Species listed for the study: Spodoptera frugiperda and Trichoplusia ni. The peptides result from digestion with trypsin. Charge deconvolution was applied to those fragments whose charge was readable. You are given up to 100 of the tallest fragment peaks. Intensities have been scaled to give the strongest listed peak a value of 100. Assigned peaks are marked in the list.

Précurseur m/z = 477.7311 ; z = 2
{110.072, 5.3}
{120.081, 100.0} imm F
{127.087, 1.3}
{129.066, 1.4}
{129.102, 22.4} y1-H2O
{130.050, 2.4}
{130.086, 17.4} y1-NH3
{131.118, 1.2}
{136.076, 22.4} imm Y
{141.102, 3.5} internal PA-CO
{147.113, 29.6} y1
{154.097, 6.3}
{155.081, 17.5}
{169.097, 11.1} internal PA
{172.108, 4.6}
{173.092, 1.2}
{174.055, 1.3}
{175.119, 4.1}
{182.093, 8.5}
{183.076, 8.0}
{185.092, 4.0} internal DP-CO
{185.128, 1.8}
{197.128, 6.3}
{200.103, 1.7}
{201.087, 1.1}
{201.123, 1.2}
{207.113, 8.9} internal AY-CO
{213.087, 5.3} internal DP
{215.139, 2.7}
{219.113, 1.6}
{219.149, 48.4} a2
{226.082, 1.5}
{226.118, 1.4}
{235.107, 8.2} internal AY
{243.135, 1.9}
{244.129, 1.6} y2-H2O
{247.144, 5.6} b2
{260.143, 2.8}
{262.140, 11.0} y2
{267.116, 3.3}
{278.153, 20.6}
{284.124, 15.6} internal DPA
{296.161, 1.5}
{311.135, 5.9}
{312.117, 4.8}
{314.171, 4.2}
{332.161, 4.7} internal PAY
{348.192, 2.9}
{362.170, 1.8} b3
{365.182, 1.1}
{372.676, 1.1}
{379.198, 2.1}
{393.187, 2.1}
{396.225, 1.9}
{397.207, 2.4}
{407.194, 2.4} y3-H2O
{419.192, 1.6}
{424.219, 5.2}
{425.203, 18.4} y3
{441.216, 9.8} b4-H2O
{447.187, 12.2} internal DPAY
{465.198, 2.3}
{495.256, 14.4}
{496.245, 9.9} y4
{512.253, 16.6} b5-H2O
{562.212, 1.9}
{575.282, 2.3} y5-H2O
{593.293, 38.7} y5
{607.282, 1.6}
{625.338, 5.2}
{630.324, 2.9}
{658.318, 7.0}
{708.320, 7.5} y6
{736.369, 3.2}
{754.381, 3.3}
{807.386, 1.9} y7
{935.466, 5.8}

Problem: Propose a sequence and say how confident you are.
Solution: FVDPAYDK
Estimated confidence: 99%

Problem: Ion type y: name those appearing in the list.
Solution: y1, y2, y3, y4, y5, y6 and y7.

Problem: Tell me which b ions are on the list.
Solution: b2 and b3.

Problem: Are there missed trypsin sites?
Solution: No missed sites.

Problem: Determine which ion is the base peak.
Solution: The m/z 120.081 peak is imm F, meaning the immonium ion of phenylalanine.